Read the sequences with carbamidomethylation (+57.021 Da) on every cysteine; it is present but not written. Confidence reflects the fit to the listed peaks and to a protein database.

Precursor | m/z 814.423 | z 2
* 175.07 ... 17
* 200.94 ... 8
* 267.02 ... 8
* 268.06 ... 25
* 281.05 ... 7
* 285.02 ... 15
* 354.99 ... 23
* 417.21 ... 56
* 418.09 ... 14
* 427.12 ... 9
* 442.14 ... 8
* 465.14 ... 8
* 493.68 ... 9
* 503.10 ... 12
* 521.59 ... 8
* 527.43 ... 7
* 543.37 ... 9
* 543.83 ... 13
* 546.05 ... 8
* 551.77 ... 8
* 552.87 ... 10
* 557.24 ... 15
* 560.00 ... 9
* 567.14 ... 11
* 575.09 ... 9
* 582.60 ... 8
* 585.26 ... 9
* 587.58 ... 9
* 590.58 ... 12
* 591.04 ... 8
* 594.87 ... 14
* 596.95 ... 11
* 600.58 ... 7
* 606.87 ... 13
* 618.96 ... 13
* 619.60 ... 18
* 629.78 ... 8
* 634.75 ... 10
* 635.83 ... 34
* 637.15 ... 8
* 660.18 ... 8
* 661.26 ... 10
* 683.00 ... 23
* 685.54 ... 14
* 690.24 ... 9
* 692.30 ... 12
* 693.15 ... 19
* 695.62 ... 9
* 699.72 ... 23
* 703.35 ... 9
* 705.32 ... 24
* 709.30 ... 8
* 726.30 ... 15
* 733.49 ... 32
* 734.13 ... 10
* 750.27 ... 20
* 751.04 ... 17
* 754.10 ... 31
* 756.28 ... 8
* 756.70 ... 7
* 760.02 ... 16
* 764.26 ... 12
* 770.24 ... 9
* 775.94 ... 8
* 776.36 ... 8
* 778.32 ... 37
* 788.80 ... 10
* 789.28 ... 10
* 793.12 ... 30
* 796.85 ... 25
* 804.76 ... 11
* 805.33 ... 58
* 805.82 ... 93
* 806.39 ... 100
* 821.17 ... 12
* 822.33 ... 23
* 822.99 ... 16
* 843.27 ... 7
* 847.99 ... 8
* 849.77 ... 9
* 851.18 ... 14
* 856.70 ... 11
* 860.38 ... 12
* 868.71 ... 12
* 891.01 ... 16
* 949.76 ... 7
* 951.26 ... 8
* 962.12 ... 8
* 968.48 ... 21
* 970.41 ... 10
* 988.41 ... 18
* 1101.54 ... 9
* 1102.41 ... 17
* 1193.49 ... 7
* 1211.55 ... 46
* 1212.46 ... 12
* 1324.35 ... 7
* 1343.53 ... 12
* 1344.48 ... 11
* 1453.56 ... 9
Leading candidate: QRIELQAEQDIER 99%
Mods: none
Chemical formula: C67H114N22O25
Share of listed intensity explained: 32%
Source protein: ATP synthase subunit b (atpF, Q112Z4)
Position in protein: 105-117
Taxon: Trichodesmium erythraeum
Residues whose order the peaks leave open: Q1-R2, I3-E4, Q9-D10, I11-E12
Annotation: {"y1": 175.07, "b2-H2O": 267.02, "b2-NH3": 268.06, "b2": 285.02, "y3": 417.21, "y3 isotope": 418.09, "b4": 527.43, "y5": 660.18, "y6": 789.28, "p-H2O++": 805.33, "p-NH3++": 806.39, "b7-NH3": 822.33, "y7-NH3": 843.27, "y7": 860.38, "b8": 968.48, "y8-H2O": 970.41, "y8": 988.41, "y9": 1101.54, "b10-H2O": 1193.49, "b10": 1211.55, "b10 isotope": 1212.46, "y11": 1343.53, "y11 isotope": 1344.48}

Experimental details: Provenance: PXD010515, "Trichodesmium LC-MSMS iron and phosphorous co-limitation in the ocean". Sample organism: Trichodesmium erythraeum IMS101. The sample: strain: IMS101. The enzyme used for digestion was trypsin. MS/MS acquired on Orbitrap Fusion. Fragment masses are of low resolution, good to about 0.5 m/z.